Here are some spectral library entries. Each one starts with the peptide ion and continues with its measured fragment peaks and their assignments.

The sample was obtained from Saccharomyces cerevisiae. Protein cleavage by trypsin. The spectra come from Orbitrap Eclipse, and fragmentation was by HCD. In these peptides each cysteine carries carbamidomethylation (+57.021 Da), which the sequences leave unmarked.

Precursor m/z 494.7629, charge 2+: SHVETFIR
764.427:999 y6
225.097:987 b2
665.358:599 y5
451.247:302 y7^2
181.632:245
536.318:228 y4
324.167:204 b3
208.071:122
197.102:119 a2
294.181:104
1892.599:99
175.118:95 y1
320.689:84
308.777:82
425.400:78
Conf.: 0.99

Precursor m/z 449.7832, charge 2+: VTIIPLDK
472.275:999 y4
199.180:734
673.388:518
671.358:429
656.364:367
432.245:361
601.362:321
204.134:318
319.159:284
428.261:275
785.404:268
674.378:256
173.128:216 a2
787.471:216
545.329:215
786.475:213
228.133:213
181.627:211
585.358:209 y5
655.372:195
183.113:184 b2-H2O
768.374:178
698.446:170 y6
422.240:169
524.288:167
181.645:166
201.123:166 b2
799.486:163 y7
227.174:158
262.139:154 y2
444.257:149
211.107:139
670.352:120
218.148:116
686.363:115
242.150:111
714.448:108
355.235:106
523.291:90
406.253:89
185.091:87
157.097:86
326.900:82
221.815:80
178.826:67
Conf.: 0.99

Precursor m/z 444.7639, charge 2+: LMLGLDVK
169.133:999
644.396:964 y6
217.136:747 a2
246.180:345 y2
531.313:341 y5
775.434:325 y7
399.222:220 int LGLD
245.131:203 b2
286.139:123 int GLD
361.207:118 y3
385.208:115 int GLDV
181.645:105
470.298:90
498.296:84
181.624:75
603.359:72
530.261:68
294.180:60
244.155:55
199.181:52
197.128:50
662.356:50
861.467:47
750.424:47
317.215:43
229.118:42 int LD
659.375:41
187.144:40
332.108:40
357.211:39
793.296:39
474.293:38 y4
560.776:37
1041.370:37
175.119:35
157.133:34
233.163:34
755.326:34
257.139:34
574.332:33
703.387:32
255.145:32
204.134:30
946.384:30
426.195:30
171.112:30 int LG
285.136:29
520.835:29
228.103:28
215.138:27
185.163:27
165.107:27
198.129:26
155.939:22
Conf.: 0.99